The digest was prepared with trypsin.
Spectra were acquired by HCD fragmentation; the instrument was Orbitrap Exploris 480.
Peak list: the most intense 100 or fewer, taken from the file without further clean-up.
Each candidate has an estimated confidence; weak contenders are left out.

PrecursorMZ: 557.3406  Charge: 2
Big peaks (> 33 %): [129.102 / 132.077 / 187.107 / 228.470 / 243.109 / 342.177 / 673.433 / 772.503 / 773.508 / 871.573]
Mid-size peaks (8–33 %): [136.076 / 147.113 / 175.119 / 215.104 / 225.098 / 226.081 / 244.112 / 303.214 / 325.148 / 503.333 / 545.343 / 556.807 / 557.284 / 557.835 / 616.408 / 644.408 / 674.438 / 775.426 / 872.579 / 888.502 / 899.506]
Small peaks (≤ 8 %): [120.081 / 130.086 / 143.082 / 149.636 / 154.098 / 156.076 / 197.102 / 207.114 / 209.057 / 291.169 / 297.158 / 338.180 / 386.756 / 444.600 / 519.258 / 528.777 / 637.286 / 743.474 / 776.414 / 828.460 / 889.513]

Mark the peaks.
y(1) 147.113
y(2) 303.214
y(4) 503.333
y(5) 616.408
y(6) 673.433
y(7) 772.503
y(7)++ 386.756
y(8) 871.573
b(2) 243.109
b(3) 342.177
y(1)-H2O 129.102
y(1)-NH3 130.086
b(2)-H2O 225.098
b(2)-NH3 226.081
b(3)-NH3 325.148
b(2) 13C 244.112
y(6) 13C 674.438
y(7) 13C 773.508
y(8) 13C 872.579

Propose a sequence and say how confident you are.
#1 NQVVGLVTRK	99%

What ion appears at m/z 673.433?
That's y(6) at m/z 673.433, in other words the last 6 residues (GLVTRK), charge 1+.